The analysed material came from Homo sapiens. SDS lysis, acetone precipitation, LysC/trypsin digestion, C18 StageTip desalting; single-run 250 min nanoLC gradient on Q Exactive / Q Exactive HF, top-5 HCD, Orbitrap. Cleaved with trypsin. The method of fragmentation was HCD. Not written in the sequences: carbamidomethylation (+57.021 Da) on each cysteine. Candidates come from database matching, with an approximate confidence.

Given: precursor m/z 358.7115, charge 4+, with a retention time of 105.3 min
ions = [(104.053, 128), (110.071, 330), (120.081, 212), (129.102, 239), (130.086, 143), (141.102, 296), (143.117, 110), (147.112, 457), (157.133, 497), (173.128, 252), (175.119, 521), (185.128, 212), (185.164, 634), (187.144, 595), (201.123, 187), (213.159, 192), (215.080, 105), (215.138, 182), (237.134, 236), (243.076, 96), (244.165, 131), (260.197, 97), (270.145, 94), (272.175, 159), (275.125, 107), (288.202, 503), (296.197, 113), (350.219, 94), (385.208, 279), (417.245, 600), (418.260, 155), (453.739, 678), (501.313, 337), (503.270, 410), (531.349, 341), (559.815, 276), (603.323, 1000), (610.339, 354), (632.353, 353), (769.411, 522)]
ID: LVTLVHHMGGVIR [0.99]
Calculated monoisotopic mass: 1430.8180 Da
Precursor mass error: -0.8 ppm
Bond coverage: 9 of 12
Neutral mass: 1430.817 Da
Order taken from the database: L1-V2, G9-V11
Peaks accounted for: 453.74 (y8++); 185.16 (a2); 187.14 (TL-CO internal); 769.41 (y7); 175.12 (y1); 288.20 (y2); 503.27 (y9++); 610.34 (y11++); 632.35 (y6); 501.31 (y5); 110.07 (imm(H)); 385.21 (y7++); 559.82 (y10++); 173.13 (VT-CO internal); 237.13 (VH internal); 213.16 (b2); 201.12 (VT internal); 215.14 (TL internal); 104.05 (imm(M)); 296.20 (b3-H2O); 275.13 (HH internal); 350.22 (LVH internal)